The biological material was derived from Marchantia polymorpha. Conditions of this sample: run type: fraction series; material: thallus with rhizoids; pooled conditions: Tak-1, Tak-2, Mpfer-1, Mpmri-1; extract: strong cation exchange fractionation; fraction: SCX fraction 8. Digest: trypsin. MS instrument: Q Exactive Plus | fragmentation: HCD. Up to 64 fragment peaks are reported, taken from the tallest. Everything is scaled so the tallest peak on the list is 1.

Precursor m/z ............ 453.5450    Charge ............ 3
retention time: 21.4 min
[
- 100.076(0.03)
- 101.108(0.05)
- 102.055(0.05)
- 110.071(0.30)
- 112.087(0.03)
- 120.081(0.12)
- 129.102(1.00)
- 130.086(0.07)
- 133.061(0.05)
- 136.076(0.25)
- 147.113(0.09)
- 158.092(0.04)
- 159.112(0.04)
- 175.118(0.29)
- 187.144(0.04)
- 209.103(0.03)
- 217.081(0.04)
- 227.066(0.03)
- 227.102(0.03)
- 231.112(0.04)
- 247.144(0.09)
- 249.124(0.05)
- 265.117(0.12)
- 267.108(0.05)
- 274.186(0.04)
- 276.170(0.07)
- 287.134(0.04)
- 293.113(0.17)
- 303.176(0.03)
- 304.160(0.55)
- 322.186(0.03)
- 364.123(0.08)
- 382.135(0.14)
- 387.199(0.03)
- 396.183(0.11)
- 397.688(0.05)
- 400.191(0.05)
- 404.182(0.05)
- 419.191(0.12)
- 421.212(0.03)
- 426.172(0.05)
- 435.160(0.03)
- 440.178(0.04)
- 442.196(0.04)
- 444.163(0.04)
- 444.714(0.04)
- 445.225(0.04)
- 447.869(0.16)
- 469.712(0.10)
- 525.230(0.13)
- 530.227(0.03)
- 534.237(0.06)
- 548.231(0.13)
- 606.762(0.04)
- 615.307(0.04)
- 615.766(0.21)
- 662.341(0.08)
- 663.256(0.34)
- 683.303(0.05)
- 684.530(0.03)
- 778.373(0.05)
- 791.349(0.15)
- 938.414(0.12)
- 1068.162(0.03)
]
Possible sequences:
1. KYEFKDEDER (confidence 99%)
Modifications: none
Theoretical neutral mass: 1357.6150 Da
Mass error: -1.4 ppm
Matched intensity: 56%
Bond coverage: 9 of 9
Measured neutral mass: 1357.613 Da
Residues the ladder does not order: none
Annotated peaks:
[
- 100.076(0.03) "?"
- 101.108(0.05) "a1"
- 102.055(0.05) "imm E"
- 110.071(0.30) "?"
- 112.087(0.03) "imm R-17"
- 120.081(0.12) "imm F"
- 129.102(1.00) "?"
- 130.086(0.07) "?"
- 133.061(0.05) "?"
- 136.076(0.25) "imm Y"
- 147.113(0.09) "?"
- 158.092(0.04) "y1-17"
- 159.112(0.04) "?"
- 175.118(0.29) "y1"
- 187.144(0.04) "?"
- 209.103(0.03) "?"
- 217.081(0.04) "?"
- 227.066(0.03) "?"
- 227.102(0.03) "?"
- 231.112(0.04) "?"
- 247.144(0.09) "?"
- 249.124(0.05) "?"
- 265.117(0.12) "internal YE-28"
- 267.108(0.05) "?"
- 274.186(0.04) "?"
- 276.170(0.07) "internal FK"
- 287.134(0.04) "y2-17"
- 293.113(0.17) "internal YE"
- 303.176(0.03) "?"
- 304.160(0.55) "y2"
- 322.186(0.03) "?"
- 364.123(0.08) "?"
- 382.135(0.14) "?"
- 387.199(0.03) "?"
- 396.183(0.11) "y6^2"
- 397.688(0.05) "b6-17^2"
- 400.191(0.05) "?"
- 404.182(0.05) "b3-17"
- 419.191(0.12) "y3"
- 421.212(0.03) "b3"
- 426.172(0.05) "?"
- 435.160(0.03) "?"
- 440.178(0.04) "internal YEF"
- 442.196(0.04) "?"
- 444.163(0.04) "?"
- 444.714(0.04) "?"
- 445.225(0.04) "?"
- 447.869(0.16) "precursor-17^3"
- 469.712(0.10) "y7^2"
- 525.230(0.13) "y8-18^2"
- 530.227(0.03) "y4-18"
- 534.237(0.06) "y8^2"
- 548.231(0.13) "y4"
- 606.762(0.04) "y9-18^2"
- 615.307(0.04) "?"
- 615.766(0.21) "y9^2"
- 662.341(0.08) "?"
- 663.256(0.34) "y5"
- 683.303(0.05) "?"
- 684.530(0.03) "?"
- 778.373(0.05) "?"
- 791.349(0.15) "y6"
- 938.414(0.12) "y7"
- 1068.162(0.03) "?"
]